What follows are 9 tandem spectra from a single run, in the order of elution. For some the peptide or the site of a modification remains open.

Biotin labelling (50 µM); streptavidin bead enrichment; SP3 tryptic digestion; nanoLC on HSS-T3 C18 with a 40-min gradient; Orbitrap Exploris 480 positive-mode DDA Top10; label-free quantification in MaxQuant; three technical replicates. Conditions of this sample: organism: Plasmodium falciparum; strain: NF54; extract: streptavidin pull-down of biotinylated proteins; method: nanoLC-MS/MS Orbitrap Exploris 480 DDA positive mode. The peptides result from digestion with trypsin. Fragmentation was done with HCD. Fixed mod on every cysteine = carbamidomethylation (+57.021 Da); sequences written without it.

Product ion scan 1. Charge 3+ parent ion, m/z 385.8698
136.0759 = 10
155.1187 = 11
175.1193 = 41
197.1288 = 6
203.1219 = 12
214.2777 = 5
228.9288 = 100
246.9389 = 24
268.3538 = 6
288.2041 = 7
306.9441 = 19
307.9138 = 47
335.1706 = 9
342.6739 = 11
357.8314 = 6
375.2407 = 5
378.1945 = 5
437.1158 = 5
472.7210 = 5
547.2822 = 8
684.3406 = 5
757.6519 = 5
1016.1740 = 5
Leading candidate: VMVAAHGN(+0.98)SLR, probable
Elemental formula: C48H82N16O15S
Monoisotopic mass: 1154.5866 Da
Matched intensity: 27%
Bonds covered: 6 of 10
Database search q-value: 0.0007
Measured neutral mass: 1154.588 Da
Matched peaks:
136.0759 = 10 (?)
155.1187 = 11 (?)
175.1193 = 41 (y(1))
197.1288 = 6 (?)
203.1219 = 12 (a(2))
214.2777 = 5 (?)
228.9288 = 100 (?)
246.9389 = 24 (?)
268.3538 = 6 (?)
288.2041 = 7 (y(2))
306.9441 = 19 (?)
307.9138 = 47 (?)
335.1706 = 9 (?)
342.6739 = 11 (y(6) 2+)
357.8314 = 6 (?)
375.2407 = 5 (y(3))
378.1945 = 5 (y(7) 2+)
437.1158 = 5 (?)
472.7210 = 5 (?)
547.2822 = 8 (y(5))
684.3406 = 5 (y(6))
757.6519 = 5 (?)
1016.1740 = 5 (?)

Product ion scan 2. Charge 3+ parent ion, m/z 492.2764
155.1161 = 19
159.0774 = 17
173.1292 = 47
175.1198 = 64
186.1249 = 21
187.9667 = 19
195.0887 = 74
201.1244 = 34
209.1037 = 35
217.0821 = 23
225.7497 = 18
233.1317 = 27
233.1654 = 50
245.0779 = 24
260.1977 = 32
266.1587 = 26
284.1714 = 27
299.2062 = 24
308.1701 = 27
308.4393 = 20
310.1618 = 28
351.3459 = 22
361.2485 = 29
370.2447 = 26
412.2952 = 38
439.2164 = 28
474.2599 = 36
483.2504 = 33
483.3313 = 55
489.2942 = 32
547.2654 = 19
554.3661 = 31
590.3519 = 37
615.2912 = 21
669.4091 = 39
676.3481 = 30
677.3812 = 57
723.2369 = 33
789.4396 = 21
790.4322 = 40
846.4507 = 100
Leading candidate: KGILAADESTQTIK, confident
Elemental formula: C63H111N17O23
Monoisotopic mass: 1473.8039 Da
Matched intensity: 29%
Bonds covered: 10 of 13
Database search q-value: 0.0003
Measured neutral mass: 1473.807 Da
Matched peaks:
155.1161 = 19 (?)
159.0774 = 17 (?)
173.1292 = 47 (?)
175.1198 = 64 (?)
186.1249 = 21 (b(2))
187.9667 = 19 (?)
195.0887 = 74 (?)
201.1244 = 34 (?)
209.1037 = 35 (?)
217.0821 = 23 (?)
225.7497 = 18 (?)
233.1317 = 27 (?)
233.1654 = 50 (b(5)-H2O 2+)
245.0779 = 24 (?)
260.1977 = 32 (y(2))
266.1587 = 26 (?)
284.1714 = 27 (?)
299.2062 = 24 (b(3))
308.1701 = 27 (?)
308.4393 = 20 (?)
310.1618 = 28 (?)
351.3459 = 22 (?)
361.2485 = 29 (y(3))
370.2447 = 26 (?)
412.2952 = 38 (b(4))
439.2164 = 28 (?)
474.2599 = 36 (?)
483.2504 = 33 (?)
483.3313 = 55 (b(5))
489.2942 = 32 (y(4))
547.2654 = 19 (?)
554.3661 = 31 (b(6))
590.3519 = 37 (y(5))
615.2912 = 21 (?)
669.4091 = 39 (?)
676.3481 = 30 (?)
677.3812 = 57 (y(6))
723.2369 = 33 (?)
789.4396 = 21 (?)
790.4322 = 40 (?)
846.4507 = 100 (?)

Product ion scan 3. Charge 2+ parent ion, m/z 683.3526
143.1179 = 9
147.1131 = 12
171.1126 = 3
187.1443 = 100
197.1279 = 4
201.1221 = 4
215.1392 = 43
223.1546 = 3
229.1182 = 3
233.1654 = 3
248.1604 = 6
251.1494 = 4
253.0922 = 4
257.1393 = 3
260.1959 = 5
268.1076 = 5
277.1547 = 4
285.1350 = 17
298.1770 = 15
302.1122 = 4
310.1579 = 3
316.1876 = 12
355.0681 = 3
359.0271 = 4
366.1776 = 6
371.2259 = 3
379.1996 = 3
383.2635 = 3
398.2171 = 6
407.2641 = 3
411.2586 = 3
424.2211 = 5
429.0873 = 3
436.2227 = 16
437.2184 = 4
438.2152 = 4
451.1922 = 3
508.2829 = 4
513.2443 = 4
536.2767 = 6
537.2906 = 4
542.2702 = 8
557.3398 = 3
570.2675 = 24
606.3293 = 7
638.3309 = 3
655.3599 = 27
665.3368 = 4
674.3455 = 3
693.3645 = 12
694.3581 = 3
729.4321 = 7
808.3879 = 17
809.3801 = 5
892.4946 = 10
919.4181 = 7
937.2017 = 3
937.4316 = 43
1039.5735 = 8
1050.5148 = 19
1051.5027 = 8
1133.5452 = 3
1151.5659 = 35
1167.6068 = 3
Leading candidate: TLTIEDSGIGMTK, confident
Elemental formula: C57H100N14O22S
Monoisotopic mass: 1364.6857 Da
Matched intensity: 61%
Bonds covered: 10 of 12
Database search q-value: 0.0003
Measured neutral mass: 1364.691 Da
Matched peaks:
143.1179 = 9 (int GI-CO)
147.1131 = 12 (y(1))
171.1126 = 3 (int GI)
187.1443 = 100 (a(2))
197.1279 = 4 (b(2)-H2O)
201.1221 = 4 (?)
215.1392 = 43 (b(2))
223.1546 = 3 (?)
229.1182 = 3 (?)
233.1654 = 3 (?)
248.1604 = 6 (y(2))
251.1494 = 4 (?)
253.0922 = 4 (?)
257.1393 = 3 (?)
260.1959 = 5 (?)
268.1076 = 5 (?)
277.1547 = 4 (?)
285.1350 = 17 (?)
298.1770 = 15 (b(3)-H2O)
302.1122 = 4 (?)
310.1579 = 3 (?)
316.1876 = 12 (b(3))
355.0681 = 3 (?)
359.0271 = 4 (?)
366.1776 = 6 (?)
371.2259 = 3 (?)
379.1996 = 3 (y(3))
383.2635 = 3 (?)
398.2171 = 6 (?)
407.2641 = 3 (?)
411.2586 = 3 (b(4)-H2O)
424.2211 = 5 (?)
429.0873 = 3 (?)
436.2227 = 16 (y(4))
437.2184 = 4 (?)
438.2152 = 4 (?)
451.1922 = 3 (?)
508.2829 = 4 (?)
513.2443 = 4 (?)
536.2767 = 6 (?)
537.2906 = 4 (?)
542.2702 = 8 (?)
557.3398 = 3 (?)
570.2675 = 24 (?)
606.3293 = 7 (y(6))
638.3309 = 3 (?)
655.3599 = 27 (?)
665.3368 = 4 (?)
674.3455 = 3 (parent-H2O 2+)
693.3645 = 12 (y(7))
694.3581 = 3 (?)
729.4321 = 7 (?)
808.3879 = 17 (y(8))
809.3801 = 5 (?)
892.4946 = 10 (?)
919.4181 = 7 (y(9)-H2O)
937.2017 = 3 (?)
937.4316 = 43 (y(9))
1039.5735 = 8 (?)
1050.5148 = 19 (y(10))
1051.5027 = 8 (?)
1133.5452 = 3 (y(11)-H2O)
1151.5659 = 35 (y(11))
1167.6068 = 3 (?)

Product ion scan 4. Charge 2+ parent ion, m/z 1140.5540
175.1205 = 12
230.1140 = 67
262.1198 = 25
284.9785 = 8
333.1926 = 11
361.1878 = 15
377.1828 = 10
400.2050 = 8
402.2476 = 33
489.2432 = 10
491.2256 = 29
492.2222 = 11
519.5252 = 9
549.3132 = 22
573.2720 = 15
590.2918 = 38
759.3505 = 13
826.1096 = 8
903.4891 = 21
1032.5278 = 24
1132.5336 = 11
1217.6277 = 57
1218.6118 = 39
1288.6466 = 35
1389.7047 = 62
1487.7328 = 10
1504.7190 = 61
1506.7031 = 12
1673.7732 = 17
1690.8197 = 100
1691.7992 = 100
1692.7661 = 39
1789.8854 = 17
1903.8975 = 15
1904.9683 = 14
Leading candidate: TQFNVWDTAGQEK(+226.08)FGGLR, probable
Elemental formula: C102H150N28O30S
Monoisotopic mass: 2279.0793 Da
Matched intensity: 71%
Bonds covered: 13 of 17
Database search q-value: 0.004
Measured neutral mass: 2279.093 Da
Matched peaks:
175.1205 = 12 (y(1))
230.1140 = 67 (b(2))
262.1198 = 25 (int FN)
284.9785 = 8 (?)
333.1926 = 11 (?)
361.1878 = 15 (int FNV)
377.1828 = 10 (b(3))
400.2050 = 8 (?)
402.2476 = 33 (y(4))
489.2432 = 10 (int QFNV)
491.2256 = 29 (b(4))
492.2222 = 11 (?)
519.5252 = 9 (?)
549.3132 = 22 (y(5))
573.2720 = 15 (b(5)-NH3)
590.2918 = 38 (b(5))
759.3505 = 13 (b(6)-NH3)
826.1096 = 8 (?)
903.4891 = 21 (y(6))
1032.5278 = 24 (y(7))
1132.5336 = 11 (?)
1217.6277 = 57 (y(9))
1218.6118 = 39 (?)
1288.6466 = 35 (y(10))
1389.7047 = 62 (y(11))
1487.7328 = 10 (?)
1504.7190 = 61 (y(12))
1506.7031 = 12 (?)
1673.7732 = 17 (y(13)-NH3)
1690.8197 = 100 (y(13))
1691.7992 = 100 (?)
1692.7661 = 39 (?)
1789.8854 = 17 (y(14))
1903.8975 = 15 (y(15))
1904.9683 = 14 (?)

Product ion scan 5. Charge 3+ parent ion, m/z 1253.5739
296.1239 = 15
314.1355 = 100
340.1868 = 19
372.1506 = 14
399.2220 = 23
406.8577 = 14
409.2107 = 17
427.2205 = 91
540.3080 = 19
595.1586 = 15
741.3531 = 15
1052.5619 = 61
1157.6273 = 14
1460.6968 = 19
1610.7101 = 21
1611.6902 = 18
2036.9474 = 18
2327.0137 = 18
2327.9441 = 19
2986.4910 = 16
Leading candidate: SPELIGAGDQGIM(+15.99)FGYATDETENYMPLTHHYATL, possible; alternatively SPELIGAGDQGIMFGYATDETENYM(+15.99)PLTHHYATL, unlikely
Localization is not certain.
Measured neutral mass: 3757.700 Da
Matched peaks (top candidate):
296.1239 = 15 (b(3)-H2O)
314.1355 = 100 (b(3))
340.1868 = 19 (int PEL)
372.1506 = 14 (int AGDQ)
399.2220 = 23 (a(4))
406.8577 = 14 (?)
409.2107 = 17 (b(4)-H2O)
427.2205 = 91 (b(4))
540.3080 = 19 (b(5))
595.1586 = 15 (?)
741.3531 = 15 (y(6))
1052.5619 = 61 (y(9))
1157.6273 = 14 (?)
1460.6968 = 19 (y(12))
1610.7101 = 21 (?)
1611.6902 = 18 (?)
2036.9474 = 18 (?)
2327.0137 = 18 (y(20))
2327.9441 = 19 (?)
2986.4910 = 16 (?)

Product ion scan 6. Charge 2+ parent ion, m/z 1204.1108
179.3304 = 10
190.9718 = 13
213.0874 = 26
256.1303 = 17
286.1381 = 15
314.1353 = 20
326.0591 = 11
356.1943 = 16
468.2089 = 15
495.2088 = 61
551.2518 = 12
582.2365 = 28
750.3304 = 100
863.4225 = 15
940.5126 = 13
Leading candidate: GIDVQQVSLVINYDLPASPDTY, probable
Elemental formula: C108H167N25O37
Monoisotopic mass: 2406.1955 Da
Matched intensity: 88%
Bonds covered: 6 of 21
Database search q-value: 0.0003
Measured neutral mass: 2406.207 Da
Matched peaks:
179.3304 = 10 (?)
190.9718 = 13 (?)
213.0874 = 26 (int PD)
256.1303 = 17 (int PAS)
286.1381 = 15 (b(3))
314.1353 = 20 (int PDT)
326.0591 = 11 (?)
356.1943 = 16 (int VQQ)
468.2089 = 15 (int PASPD)
495.2088 = 61 (y(4))
551.2518 = 12 (?)
582.2365 = 28 (y(5))
750.3304 = 100 (y(7))
863.4225 = 15 (y(8))
940.5126 = 13 (b(9))

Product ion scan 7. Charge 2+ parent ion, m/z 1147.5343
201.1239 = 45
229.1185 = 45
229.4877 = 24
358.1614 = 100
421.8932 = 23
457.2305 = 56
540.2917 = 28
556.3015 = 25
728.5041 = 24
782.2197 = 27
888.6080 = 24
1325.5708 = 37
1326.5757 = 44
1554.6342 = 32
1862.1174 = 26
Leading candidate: DIEVVAINDPFM(+15.99)DLNHLCY, likely; alternatively DIEVVAINDPFMDLNH(+15.99)LCY, unlikely
Localization is not certain.
Measured neutral mass: 2293.054 Da
Matched peaks (top candidate):
201.1239 = 45 (a(2))
229.1185 = 45 (b(2))
229.4877 = 24 (?)
358.1614 = 100 (b(3))
421.8932 = 23 (?)
457.2305 = 56 (b(4))
540.2917 = 28 (?)
556.3015 = 25 (b(5))
728.5041 = 24 (?)
782.2197 = 27 (?)
888.6080 = 24 (?)
1325.5708 = 37 (y(10))
1326.5757 = 44 (y(10) isotope)
1554.6342 = 32 (y(12))
1862.1174 = 26 (?)

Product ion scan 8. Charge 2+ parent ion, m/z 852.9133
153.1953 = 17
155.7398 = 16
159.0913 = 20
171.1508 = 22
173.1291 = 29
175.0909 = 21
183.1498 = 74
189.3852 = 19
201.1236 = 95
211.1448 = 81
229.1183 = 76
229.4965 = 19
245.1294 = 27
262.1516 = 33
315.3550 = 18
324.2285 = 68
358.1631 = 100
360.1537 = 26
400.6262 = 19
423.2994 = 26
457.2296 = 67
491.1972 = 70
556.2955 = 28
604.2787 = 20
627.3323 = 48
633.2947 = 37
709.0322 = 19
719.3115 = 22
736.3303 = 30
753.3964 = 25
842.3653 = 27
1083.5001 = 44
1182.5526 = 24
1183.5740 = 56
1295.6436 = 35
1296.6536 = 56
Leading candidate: DIEVVAINDPFMDLN, probable
Elemental formula: C75H117N17O26S
Monoisotopic mass: 1703.8076 Da
Matched intensity: 41%
Bonds covered: 6 of 14
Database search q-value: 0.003
Measured neutral mass: 1703.812 Da
Matched peaks:
153.1953 = 17 (?)
155.7398 = 16 (?)
159.0913 = 20 (?)
171.1508 = 22 (?)
173.1291 = 29 (?)
175.0909 = 21 (?)
183.1498 = 74 (?)
189.3852 = 19 (?)
201.1236 = 95 (a(2))
211.1448 = 81 (?)
229.1183 = 76 (b(2))
229.4965 = 19 (?)
245.1294 = 27 (?)
262.1516 = 33 (?)
315.3550 = 18 (?)
324.2285 = 68 (?)
358.1631 = 100 (b(3))
360.1537 = 26 (int DPF)
400.6262 = 19 (?)
423.2994 = 26 (?)
457.2296 = 67 (b(4))
491.1972 = 70 (int DPFM)
556.2955 = 28 (b(5))
604.2787 = 20 (int PFMDL)
627.3323 = 48 (b(6))
633.2947 = 37 (?)
709.0322 = 19 (?)
719.3115 = 22 (y(6)-NH3)
736.3303 = 30 (y(6))
753.3964 = 25 (?)
842.3653 = 27 (?)
1083.5001 = 44 (?)
1182.5526 = 24 (?)
1183.5740 = 56 (?)
1295.6436 = 35 (?)
1296.6536 = 56 (?)

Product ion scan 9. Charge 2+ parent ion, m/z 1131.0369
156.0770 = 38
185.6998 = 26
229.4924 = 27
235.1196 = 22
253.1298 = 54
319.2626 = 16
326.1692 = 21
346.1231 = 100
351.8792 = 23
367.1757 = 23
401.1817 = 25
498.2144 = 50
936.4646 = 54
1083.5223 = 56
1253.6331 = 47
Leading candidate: TEDMPFSSLGIFPDIIMNPH, probable
Elemental formula: C102H153N23O31S2
Monoisotopic mass: 2260.0544 Da
Matched intensity: 80%
Bonds covered: 8 of 19
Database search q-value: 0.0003
Measured neutral mass: 2260.059 Da
Matched peaks:
156.0770 = 38 (y(1))
185.6998 = 26 (?)
229.4924 = 27 (?)
235.1196 = 22 (y(2)-H2O)
253.1298 = 54 (y(2))
319.2626 = 16 (?)
326.1692 = 21 (int PDI)
346.1231 = 100 (b(3))
351.8792 = 23 (?)
367.1757 = 23 (y(3))
401.1817 = 25 (?)
498.2144 = 50 (y(4))
936.4646 = 54 (y(8))
1083.5223 = 56 (y(9))
1253.6331 = 47 (y(11))